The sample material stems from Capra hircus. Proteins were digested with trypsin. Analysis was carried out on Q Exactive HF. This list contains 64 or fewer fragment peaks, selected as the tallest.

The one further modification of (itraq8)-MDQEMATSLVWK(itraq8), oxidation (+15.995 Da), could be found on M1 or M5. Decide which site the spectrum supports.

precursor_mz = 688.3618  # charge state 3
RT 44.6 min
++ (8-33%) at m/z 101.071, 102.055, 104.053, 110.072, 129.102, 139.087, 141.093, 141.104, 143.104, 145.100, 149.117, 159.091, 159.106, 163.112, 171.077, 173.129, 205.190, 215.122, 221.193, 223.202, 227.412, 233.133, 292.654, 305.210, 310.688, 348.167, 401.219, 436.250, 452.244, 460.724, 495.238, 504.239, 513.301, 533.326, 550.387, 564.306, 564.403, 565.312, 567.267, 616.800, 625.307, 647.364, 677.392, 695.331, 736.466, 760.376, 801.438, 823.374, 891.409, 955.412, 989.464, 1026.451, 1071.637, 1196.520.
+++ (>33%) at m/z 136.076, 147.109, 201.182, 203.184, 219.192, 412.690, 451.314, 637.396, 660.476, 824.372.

M1 bears the modification, and the peptide is (itraq8)-M(ox)DQEMATSLVWK(itraq8). For b1 at 452.244, b3 at 695.331 and b4 at 824.372, M1 gives a match and placement on M5 gives none.

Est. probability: 99%
Assignments: y1 = 451.314, b4 = 824.372, y2 = 637.396, Imm-M = 104.053, cleaved tag = 305.210, b5 = 955.412, y3 = 736.466, b4-CH4SO = 760.376, Imm-W = 159.091, Imm-Q = 101.071, b3 = 695.331, b6 = 1026.451, Imm-E = 102.055, b1 = 452.244, b2 = 567.267, b8-H2O = 1196.520, b5-CH4SO = 891.409, y2-NH3 2+ = 310.688